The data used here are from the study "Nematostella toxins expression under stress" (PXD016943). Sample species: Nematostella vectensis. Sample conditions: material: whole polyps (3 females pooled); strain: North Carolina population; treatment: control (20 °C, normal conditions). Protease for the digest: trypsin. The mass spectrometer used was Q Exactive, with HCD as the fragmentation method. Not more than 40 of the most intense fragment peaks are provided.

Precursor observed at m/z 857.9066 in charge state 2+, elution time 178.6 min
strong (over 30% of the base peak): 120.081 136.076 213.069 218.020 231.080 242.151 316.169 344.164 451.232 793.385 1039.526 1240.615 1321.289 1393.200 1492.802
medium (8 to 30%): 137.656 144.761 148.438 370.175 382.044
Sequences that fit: {"(+42.01)-MGIMNSFVNDIFER": "strong"}
Molecular formula: C75H115N19O23S2
Precursor error: +7.7 ppm
Bond coverage: 5 of 13
Neutral mass: 1713.799 Da
Residues the ladder does not order: M1-G2, M4-S6, F7-V8, N9-I11, F12-R14
Assigned peaks:
451.232  y_3
793.385  y_6
1039.526  y_8
231.080  b_2
344.164  b_3
213.069  b_2-H2O
316.169  a_3
120.081  immonium F